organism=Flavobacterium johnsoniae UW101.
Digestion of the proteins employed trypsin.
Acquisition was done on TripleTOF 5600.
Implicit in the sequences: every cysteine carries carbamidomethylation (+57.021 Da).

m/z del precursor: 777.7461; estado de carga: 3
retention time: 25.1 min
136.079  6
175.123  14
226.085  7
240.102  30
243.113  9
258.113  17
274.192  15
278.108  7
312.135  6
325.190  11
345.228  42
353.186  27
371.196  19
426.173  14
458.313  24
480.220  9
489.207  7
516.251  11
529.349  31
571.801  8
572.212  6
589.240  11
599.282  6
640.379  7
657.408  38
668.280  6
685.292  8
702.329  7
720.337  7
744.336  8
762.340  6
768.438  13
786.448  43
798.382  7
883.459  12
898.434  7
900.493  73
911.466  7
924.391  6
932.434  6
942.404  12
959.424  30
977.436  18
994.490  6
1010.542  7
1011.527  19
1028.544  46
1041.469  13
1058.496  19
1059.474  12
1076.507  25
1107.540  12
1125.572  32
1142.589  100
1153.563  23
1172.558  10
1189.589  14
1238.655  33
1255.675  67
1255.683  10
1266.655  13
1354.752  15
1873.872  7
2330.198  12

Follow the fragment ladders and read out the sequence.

Precursor neutral mass is 2330.216 Da (m/z 777.7461, charge state 3+).

In the y series, reading runs from the C-terminus and begins at water plus a proton (19.018):
y1 175.123: +156.105 = R
y2 274.192: +99.069 = V
y3 345.228: +71.036 = A
y4 458.313: +113.085 = L/I
y5 529.349: +71.036 = A
y6 657.408: +128.059 = Q
y7 786.448: +129.040 = E
y8 900.493: +114.045 = N
y9 1028.544: +128.051 = Q
y10 1142.589: +114.045 = N
y11 1255.675: +113.086 = L/I
y12 1354.752: +99.077 = V
What is left from the last y ion to MH+: 976.47 = unidentified residues

Start at 1.007 (a proton) and follow the b series from the N-terminus:
b2 258.113: +257.106 = a gap that may be A + W, or E + Q (this step gives no order)
b3 371.196: +113.083 = L/I
b 762.340: +391.144 = unidentified residues
b 977.436: +215.096 = a gap that may be N + T, or Q + S (this step gives no order)
b 1076.507: +99.071 = V
b 1189.589: +113.082 = L/I
b 1873.872: +684.283 = unidentified residues

Together the steps give {257.106}L{391.144}{215.096}VLNQNEQALAVR, with each open stretch written as its mass. Read L as L or I.

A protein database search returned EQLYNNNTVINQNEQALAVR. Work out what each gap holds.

EQ weighs 257.101, for the gap of 257.106.
YNN weighs 391.149, for the gap of 391.144.
NT weighs 215.091, for the gap of 215.096.
Total: 2330.161 Da calculated, 2330.216 Da from the precursor.

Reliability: high
Fragment matches: y10 (1142.589), y8 (900.493), y11 (1255.675), y9 (1028.544), y7 (786.448), y3 (345.228), y6 (657.408), y11-NH3 (1238.655), y10-NH3 (1125.572), y5 (529.349), b2-H2O (240.102), b8-H2O (959.424), b3-H2O (353.186), b9 (1076.507), y4 (458.313), y9-NH3 (1011.527), b3 (371.196), b9-H2O (1058.496), b8 (977.436), b2 (258.113), y12 (1354.752), y2 (274.192), y1 (175.123), b10 (1189.589), y7-H2O (768.438), b9-NH3 (1059.474), y8-NH3 (883.459), b4-H2O (516.251), b10-NH3 (1172.558), internal NQ (243.113), y10²⁺ (571.801), b6-H2O (744.336), y6-NH3 (640.379), b16 (1873.872), y9-H2O (1010.542), b6 (762.340)